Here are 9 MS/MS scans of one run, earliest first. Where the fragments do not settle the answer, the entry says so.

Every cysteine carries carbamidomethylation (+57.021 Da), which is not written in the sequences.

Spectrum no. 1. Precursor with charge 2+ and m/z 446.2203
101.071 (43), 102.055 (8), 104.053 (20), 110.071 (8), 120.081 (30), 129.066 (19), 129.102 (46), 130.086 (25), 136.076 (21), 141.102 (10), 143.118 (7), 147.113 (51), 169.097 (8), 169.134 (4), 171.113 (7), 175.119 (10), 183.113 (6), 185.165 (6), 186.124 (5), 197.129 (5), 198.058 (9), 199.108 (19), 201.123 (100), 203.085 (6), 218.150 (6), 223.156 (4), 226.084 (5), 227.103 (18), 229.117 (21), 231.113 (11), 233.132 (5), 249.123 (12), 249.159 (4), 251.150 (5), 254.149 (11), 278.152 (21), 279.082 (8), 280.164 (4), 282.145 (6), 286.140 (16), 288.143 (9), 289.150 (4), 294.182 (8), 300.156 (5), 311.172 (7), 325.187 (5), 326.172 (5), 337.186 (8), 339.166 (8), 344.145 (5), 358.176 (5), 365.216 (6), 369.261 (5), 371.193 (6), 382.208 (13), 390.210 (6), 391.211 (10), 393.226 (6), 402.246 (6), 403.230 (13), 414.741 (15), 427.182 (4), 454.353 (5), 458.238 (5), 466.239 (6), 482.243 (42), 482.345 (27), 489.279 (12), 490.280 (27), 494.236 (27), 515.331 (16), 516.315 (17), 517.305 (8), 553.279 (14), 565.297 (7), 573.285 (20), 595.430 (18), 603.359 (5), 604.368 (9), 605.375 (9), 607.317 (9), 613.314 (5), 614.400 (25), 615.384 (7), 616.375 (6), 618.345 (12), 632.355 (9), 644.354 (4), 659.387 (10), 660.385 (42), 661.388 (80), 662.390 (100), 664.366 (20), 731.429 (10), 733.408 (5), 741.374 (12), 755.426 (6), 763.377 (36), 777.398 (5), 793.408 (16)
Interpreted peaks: nothing assigned
Call: no confident match

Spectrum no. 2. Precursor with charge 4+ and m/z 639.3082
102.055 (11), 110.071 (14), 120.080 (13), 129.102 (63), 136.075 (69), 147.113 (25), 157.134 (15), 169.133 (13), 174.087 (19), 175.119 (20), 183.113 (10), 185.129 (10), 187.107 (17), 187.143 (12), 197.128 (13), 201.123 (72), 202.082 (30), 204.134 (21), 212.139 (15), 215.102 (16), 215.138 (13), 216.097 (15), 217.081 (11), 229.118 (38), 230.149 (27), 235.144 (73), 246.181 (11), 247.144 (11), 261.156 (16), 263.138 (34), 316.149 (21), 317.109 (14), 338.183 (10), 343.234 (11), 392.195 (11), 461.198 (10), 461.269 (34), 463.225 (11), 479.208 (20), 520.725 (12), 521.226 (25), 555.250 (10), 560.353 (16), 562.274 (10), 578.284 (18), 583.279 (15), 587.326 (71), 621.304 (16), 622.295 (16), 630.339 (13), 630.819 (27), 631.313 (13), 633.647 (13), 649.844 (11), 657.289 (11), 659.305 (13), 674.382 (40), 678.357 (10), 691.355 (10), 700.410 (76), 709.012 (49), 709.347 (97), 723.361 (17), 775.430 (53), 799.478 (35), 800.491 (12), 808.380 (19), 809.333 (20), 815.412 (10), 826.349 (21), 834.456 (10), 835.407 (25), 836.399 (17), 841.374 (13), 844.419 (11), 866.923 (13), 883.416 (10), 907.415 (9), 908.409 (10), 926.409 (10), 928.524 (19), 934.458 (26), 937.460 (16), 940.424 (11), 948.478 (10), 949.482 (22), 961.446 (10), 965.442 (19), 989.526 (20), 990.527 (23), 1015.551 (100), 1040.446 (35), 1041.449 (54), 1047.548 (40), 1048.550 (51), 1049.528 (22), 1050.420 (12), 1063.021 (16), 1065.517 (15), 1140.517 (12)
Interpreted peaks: 102.055 = imm E | 110.071 = imm H | 120.080 = imm F | 129.102 = y1-18 | 136.075 = imm Y | 147.113 = y1 | 174.087 = a2 | 187.107 = y2-17 | 202.082 = b2 | 204.134 = y2 | 317.109 = b3 | 562.274 = y5 | 709.012 = y18^3+ | 709.347 = y6 | 883.416 = y15^2+ | 937.460 = y8 | 1063.021 = y18^2+
Call: NSDIPVYHKDVDAYEVFDKDGK [high, 90%]
Another precursor seems to contribute: VYSEVIGNIQR (2+), giving 175.119 = y1 | 263.138 = b2 | 578.284 = b5 | 587.326 = y5 | 700.410 = y6 | 799.478 = y7 | 928.524 = y8 | 1015.551 = y9

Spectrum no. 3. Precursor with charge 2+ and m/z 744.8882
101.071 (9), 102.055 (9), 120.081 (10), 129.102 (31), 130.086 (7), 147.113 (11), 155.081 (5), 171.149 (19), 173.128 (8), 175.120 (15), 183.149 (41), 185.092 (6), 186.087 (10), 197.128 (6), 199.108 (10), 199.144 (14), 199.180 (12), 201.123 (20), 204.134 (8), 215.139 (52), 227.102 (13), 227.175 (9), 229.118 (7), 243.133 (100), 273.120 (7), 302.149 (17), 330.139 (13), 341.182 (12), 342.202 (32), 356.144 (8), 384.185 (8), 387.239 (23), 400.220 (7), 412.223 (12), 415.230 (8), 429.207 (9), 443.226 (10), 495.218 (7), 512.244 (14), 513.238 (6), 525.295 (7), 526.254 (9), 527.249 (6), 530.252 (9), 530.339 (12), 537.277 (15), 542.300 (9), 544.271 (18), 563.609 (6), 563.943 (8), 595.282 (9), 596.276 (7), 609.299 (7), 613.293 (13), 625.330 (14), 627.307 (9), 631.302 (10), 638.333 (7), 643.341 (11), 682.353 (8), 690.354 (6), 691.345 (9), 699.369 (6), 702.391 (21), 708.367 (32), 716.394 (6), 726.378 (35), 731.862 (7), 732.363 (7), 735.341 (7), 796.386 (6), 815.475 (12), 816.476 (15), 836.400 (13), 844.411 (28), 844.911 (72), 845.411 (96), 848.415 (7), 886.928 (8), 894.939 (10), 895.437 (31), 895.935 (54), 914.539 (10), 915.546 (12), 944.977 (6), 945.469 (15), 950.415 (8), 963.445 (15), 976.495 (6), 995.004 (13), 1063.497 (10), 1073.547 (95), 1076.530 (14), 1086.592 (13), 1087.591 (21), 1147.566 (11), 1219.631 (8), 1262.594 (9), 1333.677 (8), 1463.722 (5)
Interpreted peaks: nothing assigned
Call: not identified
Seems to contain ions of: LEVVTPEENMGDVIGDLNKR (3+), giving 175.120 = y1 | 243.133 = b2 | 342.202 = b3 | 530.339 = y4 | 702.391 = y6 | 815.475 = y7 | 914.539 = y8 | 1086.592 = y10

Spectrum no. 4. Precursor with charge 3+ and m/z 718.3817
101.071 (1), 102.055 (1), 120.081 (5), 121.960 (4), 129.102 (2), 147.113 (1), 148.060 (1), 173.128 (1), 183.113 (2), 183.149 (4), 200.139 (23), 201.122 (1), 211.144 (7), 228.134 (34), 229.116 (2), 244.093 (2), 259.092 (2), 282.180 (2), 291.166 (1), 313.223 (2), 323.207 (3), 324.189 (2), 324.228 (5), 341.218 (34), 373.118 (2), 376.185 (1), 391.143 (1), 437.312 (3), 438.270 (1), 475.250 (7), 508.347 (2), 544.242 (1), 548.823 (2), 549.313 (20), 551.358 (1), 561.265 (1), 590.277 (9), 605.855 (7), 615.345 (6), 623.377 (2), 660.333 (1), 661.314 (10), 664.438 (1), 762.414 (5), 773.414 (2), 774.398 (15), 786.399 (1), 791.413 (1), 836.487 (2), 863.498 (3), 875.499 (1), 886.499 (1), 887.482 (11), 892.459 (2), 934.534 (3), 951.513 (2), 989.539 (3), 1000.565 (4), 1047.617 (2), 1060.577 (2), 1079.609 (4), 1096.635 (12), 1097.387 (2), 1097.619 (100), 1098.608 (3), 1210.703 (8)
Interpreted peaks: nothing assigned
Call: no reliable match
Seems to contain ions of: IDFANLFPQVSGK (2+), giving 147.113 = y1 | 291.166 = y3 | 376.185 = b3 | 561.265 = b5 | 615.345 = y6 | 762.414 = y7 | 875.499 = y8 | 989.539 = y9 | 1060.577 = y10

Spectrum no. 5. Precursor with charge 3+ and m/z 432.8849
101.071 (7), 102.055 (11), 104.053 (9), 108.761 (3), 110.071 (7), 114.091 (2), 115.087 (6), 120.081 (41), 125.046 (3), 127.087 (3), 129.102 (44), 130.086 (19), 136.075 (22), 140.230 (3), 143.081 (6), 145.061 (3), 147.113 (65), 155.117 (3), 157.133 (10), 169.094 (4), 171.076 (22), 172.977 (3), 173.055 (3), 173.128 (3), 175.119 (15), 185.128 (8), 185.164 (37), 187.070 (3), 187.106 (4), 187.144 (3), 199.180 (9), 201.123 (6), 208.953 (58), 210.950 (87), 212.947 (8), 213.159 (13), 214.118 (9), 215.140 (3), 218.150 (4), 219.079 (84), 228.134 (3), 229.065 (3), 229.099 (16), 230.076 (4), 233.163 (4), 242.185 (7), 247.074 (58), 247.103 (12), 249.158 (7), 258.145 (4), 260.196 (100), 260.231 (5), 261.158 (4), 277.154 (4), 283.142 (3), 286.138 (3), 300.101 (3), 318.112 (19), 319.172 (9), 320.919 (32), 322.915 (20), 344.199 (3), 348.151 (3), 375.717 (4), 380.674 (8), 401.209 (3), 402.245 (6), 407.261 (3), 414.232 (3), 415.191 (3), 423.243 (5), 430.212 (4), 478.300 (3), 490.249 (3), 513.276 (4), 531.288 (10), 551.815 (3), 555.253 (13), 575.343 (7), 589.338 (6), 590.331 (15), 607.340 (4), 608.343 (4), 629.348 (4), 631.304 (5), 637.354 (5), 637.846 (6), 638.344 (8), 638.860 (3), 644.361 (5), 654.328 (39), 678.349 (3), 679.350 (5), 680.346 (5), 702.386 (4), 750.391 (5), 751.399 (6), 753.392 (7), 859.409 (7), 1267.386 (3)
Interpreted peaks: nothing assigned
Call: none found

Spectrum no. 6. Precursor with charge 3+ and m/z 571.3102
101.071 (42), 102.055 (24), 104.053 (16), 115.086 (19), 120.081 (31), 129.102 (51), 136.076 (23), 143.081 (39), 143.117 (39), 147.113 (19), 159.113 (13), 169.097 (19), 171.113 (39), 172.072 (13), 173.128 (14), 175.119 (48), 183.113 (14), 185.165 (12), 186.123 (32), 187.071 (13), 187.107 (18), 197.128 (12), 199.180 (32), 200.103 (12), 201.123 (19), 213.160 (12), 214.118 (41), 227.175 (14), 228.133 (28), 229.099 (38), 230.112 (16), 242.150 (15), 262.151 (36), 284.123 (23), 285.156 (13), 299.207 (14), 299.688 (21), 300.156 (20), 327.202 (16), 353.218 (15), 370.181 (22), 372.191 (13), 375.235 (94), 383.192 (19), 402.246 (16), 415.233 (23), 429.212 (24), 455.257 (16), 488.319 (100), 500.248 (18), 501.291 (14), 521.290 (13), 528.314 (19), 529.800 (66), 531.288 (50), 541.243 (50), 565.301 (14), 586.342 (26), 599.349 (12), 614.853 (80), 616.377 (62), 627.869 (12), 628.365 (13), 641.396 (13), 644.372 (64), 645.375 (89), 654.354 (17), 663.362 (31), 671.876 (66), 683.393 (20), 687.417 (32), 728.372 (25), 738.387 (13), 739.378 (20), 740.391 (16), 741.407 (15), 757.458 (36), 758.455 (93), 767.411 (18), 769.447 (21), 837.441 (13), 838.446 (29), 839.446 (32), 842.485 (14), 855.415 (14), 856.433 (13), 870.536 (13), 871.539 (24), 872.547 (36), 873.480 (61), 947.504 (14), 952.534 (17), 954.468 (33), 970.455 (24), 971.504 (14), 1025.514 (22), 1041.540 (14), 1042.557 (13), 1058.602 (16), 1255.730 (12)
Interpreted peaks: nothing assigned
Call: no peptide assigned

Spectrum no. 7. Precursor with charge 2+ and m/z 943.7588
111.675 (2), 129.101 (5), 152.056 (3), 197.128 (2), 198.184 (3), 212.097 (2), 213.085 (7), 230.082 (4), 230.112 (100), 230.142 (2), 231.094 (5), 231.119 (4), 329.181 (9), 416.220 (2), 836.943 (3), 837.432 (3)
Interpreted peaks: nothing assigned
Call: no confident match

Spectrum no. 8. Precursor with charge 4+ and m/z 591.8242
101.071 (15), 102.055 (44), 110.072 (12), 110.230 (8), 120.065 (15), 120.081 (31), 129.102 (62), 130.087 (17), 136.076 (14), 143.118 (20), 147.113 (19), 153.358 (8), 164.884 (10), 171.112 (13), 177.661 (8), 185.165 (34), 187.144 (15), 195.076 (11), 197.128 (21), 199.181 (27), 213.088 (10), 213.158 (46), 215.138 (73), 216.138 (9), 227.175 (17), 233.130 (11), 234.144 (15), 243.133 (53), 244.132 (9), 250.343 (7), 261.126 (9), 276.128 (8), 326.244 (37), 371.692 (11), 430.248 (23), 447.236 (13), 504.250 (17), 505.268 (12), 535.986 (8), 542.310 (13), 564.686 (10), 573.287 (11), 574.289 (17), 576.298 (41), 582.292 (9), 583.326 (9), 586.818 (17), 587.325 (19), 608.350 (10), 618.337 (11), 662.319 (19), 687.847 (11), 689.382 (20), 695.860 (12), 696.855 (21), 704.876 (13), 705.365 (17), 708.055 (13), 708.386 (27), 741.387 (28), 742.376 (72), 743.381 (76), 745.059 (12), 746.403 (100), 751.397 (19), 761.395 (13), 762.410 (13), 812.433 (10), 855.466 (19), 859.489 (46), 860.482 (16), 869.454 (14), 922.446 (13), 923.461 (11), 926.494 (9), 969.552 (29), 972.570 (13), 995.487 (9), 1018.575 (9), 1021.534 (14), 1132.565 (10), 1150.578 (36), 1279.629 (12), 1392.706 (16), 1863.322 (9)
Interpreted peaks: nothing assigned
Call: unidentified

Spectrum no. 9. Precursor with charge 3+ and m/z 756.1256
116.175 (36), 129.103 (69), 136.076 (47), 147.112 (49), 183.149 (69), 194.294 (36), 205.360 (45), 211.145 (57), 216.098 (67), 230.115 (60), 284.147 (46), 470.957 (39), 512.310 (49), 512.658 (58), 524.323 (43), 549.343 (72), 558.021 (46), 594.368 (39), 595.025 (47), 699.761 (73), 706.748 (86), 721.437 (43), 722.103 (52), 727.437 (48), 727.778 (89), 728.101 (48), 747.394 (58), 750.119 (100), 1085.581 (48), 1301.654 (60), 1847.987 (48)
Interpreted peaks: nothing assigned
Call: unknown

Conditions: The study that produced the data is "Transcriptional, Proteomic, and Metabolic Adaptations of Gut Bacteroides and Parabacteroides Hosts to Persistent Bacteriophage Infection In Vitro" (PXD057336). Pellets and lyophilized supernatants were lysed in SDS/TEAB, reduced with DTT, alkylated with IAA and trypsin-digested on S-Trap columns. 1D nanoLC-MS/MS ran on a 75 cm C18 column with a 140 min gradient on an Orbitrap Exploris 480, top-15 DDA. The peptides result from digestion with trypsin. Mass spectrometer Orbitrap Exploris 480, fragmentation HCD.